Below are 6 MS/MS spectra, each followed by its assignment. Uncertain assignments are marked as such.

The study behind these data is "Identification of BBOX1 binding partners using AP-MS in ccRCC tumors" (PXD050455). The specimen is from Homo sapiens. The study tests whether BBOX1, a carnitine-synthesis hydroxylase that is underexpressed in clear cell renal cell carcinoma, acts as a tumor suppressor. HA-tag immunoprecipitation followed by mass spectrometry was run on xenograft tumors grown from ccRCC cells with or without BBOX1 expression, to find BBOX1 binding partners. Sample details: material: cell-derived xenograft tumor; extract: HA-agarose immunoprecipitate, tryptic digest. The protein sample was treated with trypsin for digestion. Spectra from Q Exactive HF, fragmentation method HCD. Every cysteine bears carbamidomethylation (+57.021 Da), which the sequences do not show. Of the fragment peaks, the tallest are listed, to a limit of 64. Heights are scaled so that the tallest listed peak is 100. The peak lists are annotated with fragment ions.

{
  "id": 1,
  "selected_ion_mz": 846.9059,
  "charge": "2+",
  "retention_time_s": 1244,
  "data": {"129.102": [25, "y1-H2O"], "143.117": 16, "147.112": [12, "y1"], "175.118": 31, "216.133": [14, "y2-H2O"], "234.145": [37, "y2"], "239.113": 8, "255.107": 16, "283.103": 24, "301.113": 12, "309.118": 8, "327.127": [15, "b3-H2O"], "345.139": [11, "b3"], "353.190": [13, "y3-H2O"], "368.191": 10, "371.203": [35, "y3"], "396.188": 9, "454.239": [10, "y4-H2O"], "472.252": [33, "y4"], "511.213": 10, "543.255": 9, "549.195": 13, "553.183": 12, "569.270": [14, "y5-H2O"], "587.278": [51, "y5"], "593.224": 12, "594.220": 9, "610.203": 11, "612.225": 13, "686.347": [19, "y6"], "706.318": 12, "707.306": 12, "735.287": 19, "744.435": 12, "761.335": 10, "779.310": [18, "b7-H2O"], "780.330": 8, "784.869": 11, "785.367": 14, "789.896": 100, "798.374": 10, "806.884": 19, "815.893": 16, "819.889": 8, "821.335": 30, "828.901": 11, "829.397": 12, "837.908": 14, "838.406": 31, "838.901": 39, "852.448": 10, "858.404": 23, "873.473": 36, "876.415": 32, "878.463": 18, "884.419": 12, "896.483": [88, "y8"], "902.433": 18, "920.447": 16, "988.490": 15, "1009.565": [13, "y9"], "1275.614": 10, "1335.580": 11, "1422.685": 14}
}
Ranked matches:
- ETNLDSLPLVDTHSK, carrying an aluminium ion in place of three protons (+23.958 Da) at an undetermined site (prob. 90%)

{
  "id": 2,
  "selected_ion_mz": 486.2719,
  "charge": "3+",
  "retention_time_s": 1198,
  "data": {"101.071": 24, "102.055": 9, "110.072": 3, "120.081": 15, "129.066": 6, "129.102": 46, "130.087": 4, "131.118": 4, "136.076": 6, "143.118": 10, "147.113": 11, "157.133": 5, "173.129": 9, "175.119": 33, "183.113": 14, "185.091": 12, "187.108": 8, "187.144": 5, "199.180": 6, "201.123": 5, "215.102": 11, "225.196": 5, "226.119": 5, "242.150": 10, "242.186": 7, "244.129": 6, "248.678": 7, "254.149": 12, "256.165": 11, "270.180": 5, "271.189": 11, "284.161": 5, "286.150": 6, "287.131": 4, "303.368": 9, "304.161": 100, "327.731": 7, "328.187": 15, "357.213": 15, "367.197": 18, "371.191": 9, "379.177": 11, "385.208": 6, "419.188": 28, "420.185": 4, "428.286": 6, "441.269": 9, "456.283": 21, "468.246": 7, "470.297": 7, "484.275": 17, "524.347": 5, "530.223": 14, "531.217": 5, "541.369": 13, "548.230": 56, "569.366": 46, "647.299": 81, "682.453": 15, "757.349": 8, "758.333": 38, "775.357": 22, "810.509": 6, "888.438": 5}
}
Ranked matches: no peptide assigned

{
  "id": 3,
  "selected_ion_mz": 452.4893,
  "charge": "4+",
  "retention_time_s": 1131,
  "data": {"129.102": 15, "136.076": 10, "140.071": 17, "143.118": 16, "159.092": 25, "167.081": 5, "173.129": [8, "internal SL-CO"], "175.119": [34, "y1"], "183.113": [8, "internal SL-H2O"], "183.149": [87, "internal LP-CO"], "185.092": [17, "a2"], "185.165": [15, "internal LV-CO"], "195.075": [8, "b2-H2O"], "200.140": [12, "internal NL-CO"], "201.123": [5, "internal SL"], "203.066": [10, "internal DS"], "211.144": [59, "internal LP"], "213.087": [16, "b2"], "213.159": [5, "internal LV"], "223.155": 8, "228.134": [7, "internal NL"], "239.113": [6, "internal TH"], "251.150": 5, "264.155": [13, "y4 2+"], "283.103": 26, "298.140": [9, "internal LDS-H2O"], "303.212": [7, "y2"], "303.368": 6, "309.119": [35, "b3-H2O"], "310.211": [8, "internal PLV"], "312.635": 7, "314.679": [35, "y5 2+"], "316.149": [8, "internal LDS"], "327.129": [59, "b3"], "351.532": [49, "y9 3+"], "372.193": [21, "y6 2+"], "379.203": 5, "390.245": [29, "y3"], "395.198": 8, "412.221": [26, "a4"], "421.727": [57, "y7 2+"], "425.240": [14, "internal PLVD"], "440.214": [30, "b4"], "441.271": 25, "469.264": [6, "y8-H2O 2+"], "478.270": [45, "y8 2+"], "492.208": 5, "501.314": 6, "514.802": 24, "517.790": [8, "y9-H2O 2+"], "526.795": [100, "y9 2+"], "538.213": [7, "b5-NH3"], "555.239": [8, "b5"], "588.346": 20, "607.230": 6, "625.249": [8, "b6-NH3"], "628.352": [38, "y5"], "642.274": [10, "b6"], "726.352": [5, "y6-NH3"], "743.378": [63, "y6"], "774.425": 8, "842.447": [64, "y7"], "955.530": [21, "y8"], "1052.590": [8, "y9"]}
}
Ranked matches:
- ET(-h2o)NLDSLPLVDTHSKR (prob. 55%)
- E(-h2o)TNLDSLPLVDTHSKR (prob. 20%)
- ETNLD(-h2o)SLPLVDTHSKR (prob. 10%)

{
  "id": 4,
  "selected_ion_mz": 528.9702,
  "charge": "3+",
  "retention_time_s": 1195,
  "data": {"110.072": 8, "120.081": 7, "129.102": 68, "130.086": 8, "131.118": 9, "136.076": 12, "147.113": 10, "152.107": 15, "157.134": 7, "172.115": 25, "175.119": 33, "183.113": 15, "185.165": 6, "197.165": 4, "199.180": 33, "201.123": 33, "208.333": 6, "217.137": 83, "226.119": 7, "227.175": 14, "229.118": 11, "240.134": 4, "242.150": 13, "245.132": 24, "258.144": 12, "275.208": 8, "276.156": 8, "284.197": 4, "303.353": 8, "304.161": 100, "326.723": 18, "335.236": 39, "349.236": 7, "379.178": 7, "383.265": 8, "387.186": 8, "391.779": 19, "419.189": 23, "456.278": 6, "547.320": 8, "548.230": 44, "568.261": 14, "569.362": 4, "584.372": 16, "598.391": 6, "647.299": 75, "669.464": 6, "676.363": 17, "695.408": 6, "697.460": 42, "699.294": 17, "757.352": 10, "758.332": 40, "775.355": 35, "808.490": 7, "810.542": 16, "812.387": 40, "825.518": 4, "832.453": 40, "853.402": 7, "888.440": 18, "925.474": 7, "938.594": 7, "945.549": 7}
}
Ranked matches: unidentified

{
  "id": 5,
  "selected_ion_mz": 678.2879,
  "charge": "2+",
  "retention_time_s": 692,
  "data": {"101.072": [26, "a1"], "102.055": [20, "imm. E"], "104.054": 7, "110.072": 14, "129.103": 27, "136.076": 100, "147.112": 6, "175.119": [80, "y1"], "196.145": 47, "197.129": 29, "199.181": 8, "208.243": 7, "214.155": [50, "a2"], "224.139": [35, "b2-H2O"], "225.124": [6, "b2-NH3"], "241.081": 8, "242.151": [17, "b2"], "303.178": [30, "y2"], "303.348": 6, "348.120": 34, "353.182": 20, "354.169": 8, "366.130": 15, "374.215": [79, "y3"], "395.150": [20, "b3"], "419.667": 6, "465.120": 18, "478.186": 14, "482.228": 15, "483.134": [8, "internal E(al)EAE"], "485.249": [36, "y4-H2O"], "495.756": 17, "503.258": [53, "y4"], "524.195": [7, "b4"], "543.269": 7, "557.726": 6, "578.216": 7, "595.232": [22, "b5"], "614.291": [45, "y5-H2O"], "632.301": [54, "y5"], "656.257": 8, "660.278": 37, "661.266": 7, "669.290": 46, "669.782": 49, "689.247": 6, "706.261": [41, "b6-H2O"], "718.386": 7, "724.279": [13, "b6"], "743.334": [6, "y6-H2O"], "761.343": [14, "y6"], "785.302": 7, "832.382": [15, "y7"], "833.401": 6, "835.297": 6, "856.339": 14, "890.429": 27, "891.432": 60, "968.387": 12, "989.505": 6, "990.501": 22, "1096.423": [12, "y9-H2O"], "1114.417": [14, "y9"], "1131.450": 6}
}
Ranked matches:
- QLEEAEEEAQR + an aluminium ion in place of three protons (+23.958 Da) (site open) (prob. 90%)

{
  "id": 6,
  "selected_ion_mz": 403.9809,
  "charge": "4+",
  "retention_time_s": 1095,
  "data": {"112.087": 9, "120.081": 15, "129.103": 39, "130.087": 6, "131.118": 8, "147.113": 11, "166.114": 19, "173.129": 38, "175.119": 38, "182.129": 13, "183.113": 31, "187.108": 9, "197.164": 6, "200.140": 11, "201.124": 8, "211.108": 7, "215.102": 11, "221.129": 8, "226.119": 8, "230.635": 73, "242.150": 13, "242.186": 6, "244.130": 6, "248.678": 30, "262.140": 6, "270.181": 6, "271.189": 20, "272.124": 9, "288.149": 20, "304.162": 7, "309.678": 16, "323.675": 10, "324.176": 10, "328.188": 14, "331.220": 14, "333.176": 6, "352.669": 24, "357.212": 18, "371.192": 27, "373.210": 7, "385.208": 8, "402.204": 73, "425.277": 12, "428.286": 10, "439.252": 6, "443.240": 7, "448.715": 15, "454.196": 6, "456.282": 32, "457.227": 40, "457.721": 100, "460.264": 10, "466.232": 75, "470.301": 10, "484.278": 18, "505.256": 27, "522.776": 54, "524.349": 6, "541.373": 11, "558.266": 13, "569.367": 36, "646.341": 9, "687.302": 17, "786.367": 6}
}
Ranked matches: not identified